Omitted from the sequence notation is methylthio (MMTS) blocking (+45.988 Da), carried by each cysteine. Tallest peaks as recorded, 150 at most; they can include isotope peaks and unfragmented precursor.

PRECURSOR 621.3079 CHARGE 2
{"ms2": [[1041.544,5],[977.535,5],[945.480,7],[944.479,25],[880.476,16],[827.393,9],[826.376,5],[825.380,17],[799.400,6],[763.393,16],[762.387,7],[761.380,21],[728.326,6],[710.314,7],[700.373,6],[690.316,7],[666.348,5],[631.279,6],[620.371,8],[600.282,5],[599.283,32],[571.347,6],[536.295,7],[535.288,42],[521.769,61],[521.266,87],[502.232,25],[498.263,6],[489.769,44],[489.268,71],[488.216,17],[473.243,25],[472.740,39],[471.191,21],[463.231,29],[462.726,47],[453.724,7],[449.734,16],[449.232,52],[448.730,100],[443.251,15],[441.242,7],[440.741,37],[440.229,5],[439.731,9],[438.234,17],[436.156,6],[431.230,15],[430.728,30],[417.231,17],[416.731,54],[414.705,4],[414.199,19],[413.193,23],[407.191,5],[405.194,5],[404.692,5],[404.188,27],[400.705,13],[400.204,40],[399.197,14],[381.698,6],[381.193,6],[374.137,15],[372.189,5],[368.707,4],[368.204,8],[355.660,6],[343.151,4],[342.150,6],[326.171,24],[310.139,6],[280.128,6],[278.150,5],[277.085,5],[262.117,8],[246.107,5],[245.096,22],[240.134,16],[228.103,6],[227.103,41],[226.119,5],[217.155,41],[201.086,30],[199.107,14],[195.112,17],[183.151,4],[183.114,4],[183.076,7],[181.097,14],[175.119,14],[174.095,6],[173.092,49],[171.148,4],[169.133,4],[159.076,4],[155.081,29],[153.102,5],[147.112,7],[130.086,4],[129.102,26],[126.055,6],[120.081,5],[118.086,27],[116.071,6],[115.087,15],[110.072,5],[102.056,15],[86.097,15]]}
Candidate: EAPPM(ox)EKPEVV (0.95)
Modifications: oxidation on M5
Explained intensity: 41%
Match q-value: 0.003
Protein match: Small ribosomal subunit protein uS19 (RPS15, P62841)
Taxon: Homo sapiens
Precursor neutral mass: 1240.601 Da
Cleavage: one end was not made by the enzyme
Residues whose order the peaks leave open: E1-A2, P4-E6, P8-E9
Explained peaks: a1 (102.056); y1 (118.086); a2 (173.092); a2 M+1 (174.095); b2-18 (183.076); b2 (201.086); y2 (217.155); b3-18 (280.128); int(PEV) (326.171); int(PPM(ox)) (342.150); int(PM(ox)E) (374.137); y8-64(2+) (440.741); y8-64(2+) M+1 (441.242); y4 (443.251); int(PPM(ox)E) (471.191); y8(2+) (472.740); y8(2+) M+1 (473.243); y9-64(2+) (489.268); y9-64(2+) M+1 (489.769); int(PM(ox)EK) (502.232); y9(2+) (521.266); y9(2+) M+1 (521.769); y5 (571.347); int(PPM(ox)EK) (599.283); int(PPM(ox)EK) M+1 (600.282); int(PM(ox)EKPE) (728.326); y8-64 (880.476); y8 (944.479); y8 M+1 (945.480); y9-64 (977.535); y9 (1041.544)

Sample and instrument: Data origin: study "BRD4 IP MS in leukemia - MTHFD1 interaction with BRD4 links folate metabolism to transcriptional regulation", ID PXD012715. The sample analysed here came from Homo sapiens. Sample conditions: material: nuclear extract of leukemia cells; treatment: anti-BRD4 pull-down; extract: BRD4 immunopurification, on-bead digest. Digestion of the proteins employed trypsin. For these measurements the instrument was Q Exactive and fragmentation was done by HCD.